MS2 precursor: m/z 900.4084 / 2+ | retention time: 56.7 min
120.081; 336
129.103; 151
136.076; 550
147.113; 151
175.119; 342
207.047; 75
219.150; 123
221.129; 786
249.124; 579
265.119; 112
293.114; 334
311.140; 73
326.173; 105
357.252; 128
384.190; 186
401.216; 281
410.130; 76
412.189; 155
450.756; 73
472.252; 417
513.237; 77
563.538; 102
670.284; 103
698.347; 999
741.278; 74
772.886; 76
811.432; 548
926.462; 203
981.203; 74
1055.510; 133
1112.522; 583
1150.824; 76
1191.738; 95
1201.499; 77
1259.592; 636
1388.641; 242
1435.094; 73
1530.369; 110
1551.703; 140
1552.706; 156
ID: TFYEFGEDIPEAPER
Confidence: 99%
Modifications: none
Formula: C82H114N18O28
Calculated monoisotopic mass: 1798.8050 Da
Error: -1.5 ppm
Cleavages seen: 11 of 14
Source protein: Asparagine--tRNA ligase, cytoplasmic (NARS1, O43776)
Residues: 411-425
Measured neutral mass: 1798.802 Da
Residues whose order the peaks leave open: T1-F2, P10-E11, P13-E14
Labelled peaks: 120.081 imm(F), 136.076 imm(Y), 175.119 y1, 221.129 a2, 249.124 b2, 265.119 int YE-CO, 293.114 int YE, 311.140 int FY, 326.173 int DIP, 384.190 a3, 401.216 y3, 412.189 b3, 472.252 y4, 670.284 b5-H2O, 698.347 y6, 811.432 y7, 926.462 y8, 1055.510 y9, 1112.522 y10, 1259.592 y11, 1388.641 y12, 1551.703 y13, 1552.706 y13 iso1

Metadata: Sample: Homo sapiens. MS2 fragmentation method: HCD.